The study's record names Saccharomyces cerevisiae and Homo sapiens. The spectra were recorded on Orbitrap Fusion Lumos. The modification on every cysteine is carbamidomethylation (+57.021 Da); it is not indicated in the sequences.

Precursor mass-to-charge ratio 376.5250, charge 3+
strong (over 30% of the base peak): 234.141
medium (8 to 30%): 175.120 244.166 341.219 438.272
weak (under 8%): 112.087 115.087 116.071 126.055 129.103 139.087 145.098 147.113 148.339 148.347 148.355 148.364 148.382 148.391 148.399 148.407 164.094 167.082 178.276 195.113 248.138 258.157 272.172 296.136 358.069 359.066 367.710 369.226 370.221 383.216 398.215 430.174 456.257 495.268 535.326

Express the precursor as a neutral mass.
The neutral mass is 1126.553 Da, from (m/z − 1.00728) × 3.

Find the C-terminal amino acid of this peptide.
K = lysine.

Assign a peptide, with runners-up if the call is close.
RTAS[+79.9663]PPPPPK
ID confidence: 0.98

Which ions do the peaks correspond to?
- 147.113: y1
- 244.166: y2
- 341.219: y3
- 438.272: y4
- 535.326: y5
- 258.157: b2
- 129.103: y1-H2O
- 398.215: b4-H3PO4
- 495.268: b5-H3PO4
- 248.138: b5-H3PO4^2
- 112.087: immonium R-NH3

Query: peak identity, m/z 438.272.
That's y4 at m/z 438.272, in other words the last 4 residues (PPPK), charge 1+.

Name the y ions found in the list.
y1, y2, y3, y4 and y5.

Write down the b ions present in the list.
b2.

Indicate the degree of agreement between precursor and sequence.
The calculated value is m/z 376.5251, and the resulting error is -0.4 ppm.